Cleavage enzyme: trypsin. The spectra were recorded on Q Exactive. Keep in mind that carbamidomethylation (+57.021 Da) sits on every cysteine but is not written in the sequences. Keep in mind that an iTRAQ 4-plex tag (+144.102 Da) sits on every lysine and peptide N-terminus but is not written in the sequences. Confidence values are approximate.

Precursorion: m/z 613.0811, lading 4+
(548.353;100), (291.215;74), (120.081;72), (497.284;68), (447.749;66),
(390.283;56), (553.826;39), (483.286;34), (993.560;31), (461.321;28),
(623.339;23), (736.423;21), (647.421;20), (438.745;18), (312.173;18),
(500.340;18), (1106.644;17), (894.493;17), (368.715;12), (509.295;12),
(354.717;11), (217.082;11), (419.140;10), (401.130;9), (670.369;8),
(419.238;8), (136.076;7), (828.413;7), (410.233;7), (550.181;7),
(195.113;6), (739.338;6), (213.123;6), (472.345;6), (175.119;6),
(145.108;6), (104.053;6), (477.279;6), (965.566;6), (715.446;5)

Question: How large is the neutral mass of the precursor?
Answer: The value is 2448.295 Da, the product of (m/z − 1.00728) and 4.

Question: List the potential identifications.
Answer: NLHNITGVLMTDSDFVSAVK
Confidence in the match: 0.99
Runners-up: none

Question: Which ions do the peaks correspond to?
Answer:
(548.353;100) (y4), (291.215;74) (y1), (120.081;72) (Imm-F), (497.284;68) (b8^2), (447.749;66) (b7^2),
(390.283;56) (y2), (553.826;39) (b9^2), (483.286;34) (unknown), (993.560;31) (b8), (461.321;28) (y3),
(623.339;23) (b4), (736.423;21) (b5), (647.421;20) (y5), (438.745;18) (b7-18^2), (312.173;18) (b4^2),
(500.340;18) (unknown), (1106.644;17) (b9), (894.493;17) (b7), (368.715;12) (b5^2), (509.295;12) (b3),
(354.717;11) (unknown), (217.082;11) (int. TD), (419.140;10) (int. TDSD), (401.130;9) (unknown), (670.369;8) (unknown),
(419.238;8) (b6^2), (136.076;7) (unknown), (828.413;7) (b14^2), (410.233;7) (b6-18^2), (550.181;7) (unknown),
(195.113;6) (unknown), (739.338;6) (unknown), (213.123;6) (unknown), (472.345;6) (unknown), (175.119;6) (unknown),
(145.108;6) (intact tag), (104.053;6) (Imm-M), (477.279;6) (unknown), (965.566;6) (a8), (715.446;5) (unknown)

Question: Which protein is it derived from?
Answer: A-kinase anchor protein 4 (Akap4, Q60662), residues 388 to 407 (other genes whose proteins hold it: 1).

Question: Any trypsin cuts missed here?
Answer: Missed cleavages: none.

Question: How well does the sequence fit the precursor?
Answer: m/z calculated: 613.0804. Resulting error: +1.1 ppm.